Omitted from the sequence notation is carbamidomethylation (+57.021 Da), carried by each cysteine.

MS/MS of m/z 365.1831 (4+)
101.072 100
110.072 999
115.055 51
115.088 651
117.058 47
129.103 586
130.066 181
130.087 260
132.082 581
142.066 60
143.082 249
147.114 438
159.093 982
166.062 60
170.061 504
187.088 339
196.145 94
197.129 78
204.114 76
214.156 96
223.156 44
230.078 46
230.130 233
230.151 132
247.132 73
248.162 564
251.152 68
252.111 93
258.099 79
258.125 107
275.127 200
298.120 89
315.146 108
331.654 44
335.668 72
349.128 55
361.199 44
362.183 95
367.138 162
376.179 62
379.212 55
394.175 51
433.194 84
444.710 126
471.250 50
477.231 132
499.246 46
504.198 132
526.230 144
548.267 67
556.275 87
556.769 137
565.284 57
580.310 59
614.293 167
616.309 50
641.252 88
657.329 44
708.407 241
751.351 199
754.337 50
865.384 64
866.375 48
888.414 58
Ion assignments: 147.114 -> y1 +K, 248.162 -> y2 +T, 477.231 -> y4 +ND, 614.293 -> y5 +H, 751.351 -> y6 +H, 376.179 -> y6^2+, 888.414 -> y7 +H, 444.710 -> y7^2+, 565.284 -> y9^2+ +QI, 143.082 -> b2 +AA, 548.267 -> b9^2+, 129.103 -> y1-18, 130.087 -> y1-17, 230.151 -> y2-18, 556.275 -> y9-18^2+, 556.769 -> y9-17^2+, 115.088 -> a2, 223.156 -> int(IH-28), 230.078 -> int(ND), 230.130 -> int(AW-28), 247.132 -> int(HH-28), 251.152 -> int(IH), 252.111 -> int(HN), 258.125 -> int(AW), 275.127 -> int(HH), 315.146 -> int(WQ), 367.138 -> int(HND), 379.212 -> int(QIH), 504.198 -> int(HHND), 526.230 -> int(HHHN), 101.072 -> Imm-Q, 110.072 -> Imm-H, 159.093 -> Imm-W
Match: AAWQIHHHNDTK, high, 99%
PTMs: none
Chemical formula: C64H92N22O18
Theoretical neutral mass: 1456.6960 Da
Mass error: +5.0 ppm
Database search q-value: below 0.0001
Species: Candida albicans
Measured neutral mass: 1456.703 Da
Order taken from the database: Q4-I5

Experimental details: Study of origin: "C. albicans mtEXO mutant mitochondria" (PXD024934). Sample source (organism): Candida albicans. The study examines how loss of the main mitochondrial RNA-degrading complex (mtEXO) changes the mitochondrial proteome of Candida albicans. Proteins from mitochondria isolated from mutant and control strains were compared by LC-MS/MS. Sample details: material: isolated mitochondria; extract: FASP trypsin digest. Proteolysis was carried out with trypsin. Instrument: LTQ Orbitrap Elite, HCD.